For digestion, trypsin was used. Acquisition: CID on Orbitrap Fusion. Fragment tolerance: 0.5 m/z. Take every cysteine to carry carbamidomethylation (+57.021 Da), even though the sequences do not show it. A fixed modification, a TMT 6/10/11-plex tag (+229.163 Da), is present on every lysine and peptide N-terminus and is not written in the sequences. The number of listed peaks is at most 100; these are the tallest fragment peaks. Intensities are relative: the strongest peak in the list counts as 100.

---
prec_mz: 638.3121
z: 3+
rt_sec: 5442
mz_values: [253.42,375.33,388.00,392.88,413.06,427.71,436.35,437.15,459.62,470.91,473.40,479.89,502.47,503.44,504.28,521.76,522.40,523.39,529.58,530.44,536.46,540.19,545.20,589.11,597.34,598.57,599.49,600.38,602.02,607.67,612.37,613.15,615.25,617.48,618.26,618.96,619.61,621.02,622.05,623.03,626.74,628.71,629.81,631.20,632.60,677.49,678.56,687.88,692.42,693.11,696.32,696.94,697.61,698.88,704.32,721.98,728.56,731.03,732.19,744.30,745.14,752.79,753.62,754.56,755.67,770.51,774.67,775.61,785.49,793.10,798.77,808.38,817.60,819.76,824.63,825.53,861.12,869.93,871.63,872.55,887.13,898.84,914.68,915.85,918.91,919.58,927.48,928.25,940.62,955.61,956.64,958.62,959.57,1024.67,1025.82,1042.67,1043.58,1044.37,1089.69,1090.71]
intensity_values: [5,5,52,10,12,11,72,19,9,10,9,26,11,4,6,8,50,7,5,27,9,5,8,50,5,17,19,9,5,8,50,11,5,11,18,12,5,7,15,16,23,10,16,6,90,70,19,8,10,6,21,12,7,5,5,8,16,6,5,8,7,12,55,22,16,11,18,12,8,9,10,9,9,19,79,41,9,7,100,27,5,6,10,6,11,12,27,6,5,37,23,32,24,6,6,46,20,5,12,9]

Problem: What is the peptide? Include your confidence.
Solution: NGEFFMSPHDFVTR (99%)

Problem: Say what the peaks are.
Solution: 375.33 is y3+ +VTR; 522.40 is y4+ +F; 774.67 is y6+ +HD; 388.00 is y6++; 871.63 is y7+ +P; 436.35 is y7++; 958.62 is y8+ +S; 479.89 is y8++; 1089.69 is y9+ +M; 618.96 is y10++ +F; 692.42 is y11++ +F; 785.49 is y13++ +GE; 530.44 is b3+ +NGE; 677.49 is b4+ +F; 824.63 is b5+ +F; 955.61 is b6+ +M; 1042.67 is b7+ +S; 819.76 is b12++; 940.62 is y8-H2O+; 1024.67 is b7-H2O+; 502.47 is a3+; 632.60 is parent-H2O+++; 523.39 is y4+ M+1; 678.56 is b4+ M+1; 775.61 is y6+ M+1; 825.53 is b5+ M+1; 872.55 is y7+ M+1; 956.64 is b6+ M+1; 959.57 is y8+ M+1; 1043.58 is b7+ M+1; 1090.71 is y9+ M+1

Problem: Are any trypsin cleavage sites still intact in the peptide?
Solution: No missed sites.

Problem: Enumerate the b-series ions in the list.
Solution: b3, b4, b5, b6, b7 and b12.